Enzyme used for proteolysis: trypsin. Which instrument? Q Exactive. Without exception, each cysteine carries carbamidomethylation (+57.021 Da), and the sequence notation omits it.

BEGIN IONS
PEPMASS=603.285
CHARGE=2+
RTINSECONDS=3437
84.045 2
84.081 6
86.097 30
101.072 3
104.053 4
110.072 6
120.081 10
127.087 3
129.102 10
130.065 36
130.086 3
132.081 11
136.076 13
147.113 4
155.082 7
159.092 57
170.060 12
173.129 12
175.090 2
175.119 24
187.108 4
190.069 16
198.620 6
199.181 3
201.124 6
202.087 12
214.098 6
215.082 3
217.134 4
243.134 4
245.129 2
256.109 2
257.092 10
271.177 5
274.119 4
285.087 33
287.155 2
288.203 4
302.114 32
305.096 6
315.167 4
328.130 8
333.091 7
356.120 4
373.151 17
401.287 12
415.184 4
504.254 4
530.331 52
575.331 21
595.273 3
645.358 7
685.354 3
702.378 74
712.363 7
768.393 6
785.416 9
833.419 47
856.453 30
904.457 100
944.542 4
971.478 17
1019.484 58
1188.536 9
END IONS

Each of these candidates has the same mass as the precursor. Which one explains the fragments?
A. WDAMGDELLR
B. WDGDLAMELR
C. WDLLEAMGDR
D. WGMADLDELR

A.

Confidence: 0.99
Peak assignments: imm. E-H2O = 84.045, imm. L/I = 86.097, imm. M = 104.053, imm. W = 159.092, y(1) = 175.119, internal-EL = 243.134, y(2)-NH3 = 271.177, a(2) = 274.119, y(2) = 288.203, b(2) = 302.114, b(3) = 373.151, y(3) = 401.287, internal-GDEL = 415.184, y(4) = 530.331, y(5) = 645.358, y(6)-NH3 = 685.354, y(6) = 702.378, y(7) = 833.419, y(8) = 904.457, y(9) = 1019.484